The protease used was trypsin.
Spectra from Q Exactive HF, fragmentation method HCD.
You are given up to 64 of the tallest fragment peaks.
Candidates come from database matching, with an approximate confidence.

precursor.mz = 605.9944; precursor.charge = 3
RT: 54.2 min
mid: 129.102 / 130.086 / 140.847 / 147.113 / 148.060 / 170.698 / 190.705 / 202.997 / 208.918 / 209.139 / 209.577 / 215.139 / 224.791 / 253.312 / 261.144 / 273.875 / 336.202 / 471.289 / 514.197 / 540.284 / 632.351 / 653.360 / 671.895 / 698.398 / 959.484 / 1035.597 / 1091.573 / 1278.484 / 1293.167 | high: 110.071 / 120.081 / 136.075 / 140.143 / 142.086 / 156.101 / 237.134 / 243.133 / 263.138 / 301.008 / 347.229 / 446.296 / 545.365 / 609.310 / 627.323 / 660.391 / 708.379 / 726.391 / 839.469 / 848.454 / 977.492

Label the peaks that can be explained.
y1 +K 147.113; y2 +K(lac) 347.229; y3 +V 446.296; y4 +V 545.365; y5 +D 660.391; y7 +GM 848.454; y8 +E 977.492; b2 +HV 237.134; b3 +V 336.202; b6 +FGS 627.323; b7 +V 726.391; b8 +I 839.469; y1-H2O 129.102; y1-NH3 130.086; y3-NH3++ 215.139; y8-H2O 959.484; b6-H2O 609.310; b7-H2O 708.379; a2 209.139; a7 698.398; int(IE) 243.133; immonium H 110.071; immonium F 120.081

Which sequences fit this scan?
HVVFGSVIEGMDVVK(lac)K
Chance of being right: 90%